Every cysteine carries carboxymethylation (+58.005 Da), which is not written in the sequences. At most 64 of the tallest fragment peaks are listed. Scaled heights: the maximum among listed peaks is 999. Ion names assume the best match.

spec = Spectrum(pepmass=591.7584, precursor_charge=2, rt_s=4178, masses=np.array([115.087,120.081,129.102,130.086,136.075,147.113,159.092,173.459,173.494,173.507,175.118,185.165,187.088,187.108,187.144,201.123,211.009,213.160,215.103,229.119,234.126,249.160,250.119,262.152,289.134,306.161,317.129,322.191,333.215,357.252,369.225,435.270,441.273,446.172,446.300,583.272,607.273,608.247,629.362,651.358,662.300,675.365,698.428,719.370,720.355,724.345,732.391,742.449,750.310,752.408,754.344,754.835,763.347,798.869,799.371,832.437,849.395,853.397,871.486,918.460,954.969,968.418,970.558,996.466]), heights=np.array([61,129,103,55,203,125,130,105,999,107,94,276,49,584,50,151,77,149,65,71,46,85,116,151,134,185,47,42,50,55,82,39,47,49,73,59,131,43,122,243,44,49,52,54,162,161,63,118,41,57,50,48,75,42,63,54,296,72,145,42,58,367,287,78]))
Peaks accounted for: a2 = 187.108, y7 = 968.418, y5 = 724.345, F immonium = 120.081, y1 = 175.118, y6 = 853.397, b2 = 215.103, y2 = 322.191, y3 = 435.270
Match: DVDECQLFR (confidence 0.99)
Chemical formula: C49H75N13O19S
Share of listed intensity explained: 20%
Bonds covered: 6 of 8
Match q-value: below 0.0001
Residues whose order the peaks leave open: D1-V2, C5-Q6

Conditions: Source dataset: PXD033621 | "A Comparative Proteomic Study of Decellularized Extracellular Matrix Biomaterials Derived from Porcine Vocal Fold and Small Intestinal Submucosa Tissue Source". This sample is of Sus scrofa origin. Experimental condition: material: vocal fold; treatment: native (not decellularized). Cleaved with trypsin. Measured on Orbitrap Fusion.